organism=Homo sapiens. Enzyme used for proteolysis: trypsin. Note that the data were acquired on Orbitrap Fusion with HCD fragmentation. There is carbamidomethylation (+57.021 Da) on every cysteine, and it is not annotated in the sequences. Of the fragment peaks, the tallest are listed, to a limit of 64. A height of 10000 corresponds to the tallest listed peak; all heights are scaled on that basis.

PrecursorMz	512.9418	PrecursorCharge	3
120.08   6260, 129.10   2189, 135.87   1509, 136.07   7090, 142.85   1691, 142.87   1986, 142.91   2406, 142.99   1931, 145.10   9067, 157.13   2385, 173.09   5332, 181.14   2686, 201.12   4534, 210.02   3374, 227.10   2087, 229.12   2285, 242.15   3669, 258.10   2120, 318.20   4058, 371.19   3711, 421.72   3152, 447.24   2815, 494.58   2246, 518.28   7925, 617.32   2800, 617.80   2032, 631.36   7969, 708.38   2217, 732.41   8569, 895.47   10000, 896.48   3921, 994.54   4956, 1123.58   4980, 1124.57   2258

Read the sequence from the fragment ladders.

The precursor at m/z 512.9418 with charge 3+ has a neutral mass of 1535.804 Da.

Here is the y series, read from the C-terminus and starting from water plus a proton (19.018):
y1 181.14: +162.12 = R(+6.02)
y2 318.20: +137.06 = H
y3 447.24: +129.04 = E
y4 518.28: +71.04 = A
y5 631.36: +113.08 = L/I
y6 732.41: +101.05 = T
y7 895.47: +163.06 = Y
y8 994.54: +99.07 = V
y9 1123.58: +129.04 = E
From the last y ion up to MH+: 413.23 = an open gap

Combined: {413.23}EVYTLAEHR(+6). These steps give only the mass of each gap. Read L as L or I.

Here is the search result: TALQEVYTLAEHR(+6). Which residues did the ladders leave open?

413.23: TALQ, 413.227 by calculation
Peptide mass: 1535.804 Da (calculated).

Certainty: 99%
What each peak is: y1 at 181.14 | y2 at 318.20 | y3 at 447.24 | y4 at 518.28 | y5 at 631.36 | y6 at 732.41 | y7 at 895.47 | y8 at 994.54 | y9 at 1123.58 | b2 at 173.09 | y10-H2O++ at 617.32 | y10-NH3++ at 617.80 | a2 at 145.10 | int. EV-CO at 201.12 | int. EV at 229.12 | int. LQ at 242.15 | int. LQE at 371.19 | immonium Y at 136.07